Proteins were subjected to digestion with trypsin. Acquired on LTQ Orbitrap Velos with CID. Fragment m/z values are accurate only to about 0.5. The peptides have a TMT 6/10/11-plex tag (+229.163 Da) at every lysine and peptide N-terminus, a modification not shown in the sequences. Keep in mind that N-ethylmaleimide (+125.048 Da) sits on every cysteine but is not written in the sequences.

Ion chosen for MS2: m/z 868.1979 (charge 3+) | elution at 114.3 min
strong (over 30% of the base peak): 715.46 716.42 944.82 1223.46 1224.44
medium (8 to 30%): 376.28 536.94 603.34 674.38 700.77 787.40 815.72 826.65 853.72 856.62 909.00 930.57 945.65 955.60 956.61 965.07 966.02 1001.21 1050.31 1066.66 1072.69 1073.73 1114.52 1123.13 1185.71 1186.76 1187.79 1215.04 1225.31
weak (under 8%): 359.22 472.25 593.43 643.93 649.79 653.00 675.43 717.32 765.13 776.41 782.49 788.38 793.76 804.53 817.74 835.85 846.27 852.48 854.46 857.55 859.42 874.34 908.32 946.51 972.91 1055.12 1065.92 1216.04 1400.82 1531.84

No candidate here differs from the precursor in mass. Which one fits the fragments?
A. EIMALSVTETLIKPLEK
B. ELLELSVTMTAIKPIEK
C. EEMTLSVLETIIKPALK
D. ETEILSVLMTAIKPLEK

A.

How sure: very strong
Ions assigned: 359.22 [b(1)]; 376.28 [y(1)]; 472.25 [b(2)]; 536.94 [y(5)^2]; 603.34 [b(3)]; 653.00 [b(10)^2]; 674.38 [b(4)]; 700.77 [y(8)^2 or b(11)-H2O^2]; 715.46 [y(4)]; 716.42 [y(4) 13C]; 765.13 [y(9)^2]; 787.40 [b(5)]; 788.38 [b(5) 13C]; 815.72 [y(10)^2]; 874.34 [b(6)]; 909.00 [y(12)^2]; 944.82 [b(13)^2]; 955.60 [b(7)-H2O]; 965.07 [y(13)^2]; 1072.69 [y(5)]; 1073.73 [y(5) 13C]; 1123.13 [y(16)^2]; 1185.71 [y(6)]; 1186.76 [y(6) 13C]